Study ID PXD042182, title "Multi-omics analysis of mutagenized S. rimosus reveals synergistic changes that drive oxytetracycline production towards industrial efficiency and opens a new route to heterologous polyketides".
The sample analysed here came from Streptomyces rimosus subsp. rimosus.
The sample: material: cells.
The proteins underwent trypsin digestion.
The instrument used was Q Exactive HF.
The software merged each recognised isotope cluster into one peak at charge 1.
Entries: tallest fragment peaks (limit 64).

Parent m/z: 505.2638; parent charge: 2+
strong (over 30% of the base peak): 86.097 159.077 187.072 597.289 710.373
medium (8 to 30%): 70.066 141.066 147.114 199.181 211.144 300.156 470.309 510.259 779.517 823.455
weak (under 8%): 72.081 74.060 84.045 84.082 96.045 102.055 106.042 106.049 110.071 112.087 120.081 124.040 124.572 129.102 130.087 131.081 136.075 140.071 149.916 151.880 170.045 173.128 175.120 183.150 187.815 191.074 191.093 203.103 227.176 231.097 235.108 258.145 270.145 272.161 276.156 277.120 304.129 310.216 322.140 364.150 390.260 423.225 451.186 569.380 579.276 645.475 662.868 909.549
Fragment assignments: 147.114: y1 +K; 276.156: y2 +E; 423.225: y3 +F; 510.259: y4 +S; 597.289: y5 +S; 710.373: y6 +I; 823.455: y7 +L; 187.072: b2 +GE; 300.156: b3 +L; 129.102: y1-H2O; 130.087: y1-NH3; 258.145: y2-H2O; 579.276: y5-H2O; 159.077: a2; 272.161: a3; 199.181: int(LI-CO); 227.176: int(LI); 235.108: int(SF); 277.120: int(FE); 304.129: int(SSF-H2O); 322.140: int(SSF); 364.150: int(SFE); 451.186: int(SSFE); 84.045: imm E-H2O; 84.082: imm K-NH3; 86.097: imm L/I; 102.055: imm E; 120.081: imm F
Proposed peptide: GELISSFEK
Probability correct: 0.99
Elemental formula: C45H72N10O16
Calculated monoisotopic mass: 1008.5128 Da
Precursor mass error: +0.3 ppm
Share of listed intensity explained: 76%
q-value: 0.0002
Protein: F420-dependent glucose-6-phosphate dehydrogenase (fgd2, A0ABY3YS27)
Position in protein: 195-203
Taxon: Streptomyces rimosus